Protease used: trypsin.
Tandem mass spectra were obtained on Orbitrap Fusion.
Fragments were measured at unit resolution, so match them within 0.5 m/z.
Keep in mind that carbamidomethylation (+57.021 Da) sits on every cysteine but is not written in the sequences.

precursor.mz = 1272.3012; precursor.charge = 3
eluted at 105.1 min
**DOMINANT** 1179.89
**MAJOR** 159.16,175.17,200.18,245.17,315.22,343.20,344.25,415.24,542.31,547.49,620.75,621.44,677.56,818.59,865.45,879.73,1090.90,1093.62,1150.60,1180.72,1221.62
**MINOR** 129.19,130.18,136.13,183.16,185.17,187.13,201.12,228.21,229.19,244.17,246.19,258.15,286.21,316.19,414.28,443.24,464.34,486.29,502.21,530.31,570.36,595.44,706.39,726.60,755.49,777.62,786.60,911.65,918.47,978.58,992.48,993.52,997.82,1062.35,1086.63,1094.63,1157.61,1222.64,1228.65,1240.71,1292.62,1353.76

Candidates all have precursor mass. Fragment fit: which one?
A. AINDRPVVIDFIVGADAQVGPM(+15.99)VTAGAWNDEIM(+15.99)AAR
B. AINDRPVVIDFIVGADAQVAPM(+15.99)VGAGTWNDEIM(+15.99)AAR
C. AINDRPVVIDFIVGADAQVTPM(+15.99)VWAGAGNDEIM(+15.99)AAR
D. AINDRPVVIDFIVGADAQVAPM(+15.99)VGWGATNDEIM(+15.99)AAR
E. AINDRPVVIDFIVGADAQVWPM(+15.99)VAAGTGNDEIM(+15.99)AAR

E: AINDRPVVIDFIVGADAQVWPM(+15.99)VAAGTGNDEIM(+15.99)AAR. The b and y ion matches total 20 for A, 21 for B, 21 for C, 20 for D and 26 for E.

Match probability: 99%
Explained peaks: 159.16: Imm-W, 175.17: y(1)+, 185.17: b(2)+, 228.21: y(2)-H2O+, 246.19: y(2)+, 414.28: b(4)+, 464.34: y(4)+, 542.31: a(5)+, 547.49: b(10)++ or y(10)++, 570.36: b(5)+, 620.75: b(11)++, 677.56: b(12)++, 706.39: y(6)+, 755.49: b(14)++, 818.59: y(16)++, 865.45: b(8)+, 911.65: y(17)++, 918.47: y(8)-NH3+, 978.58: b(9)+, 992.48: y(9)+, 997.82: b(19)++, 1090.90: b(20)++, 1093.62: b(10)+ or y(10)+, 1150.60: y(11)+, 1221.62: y(12)+, 1222.64: y(12)+ 13C, 1240.71: b(11)+, 1292.62: y(13)+, 1353.76: b(12)+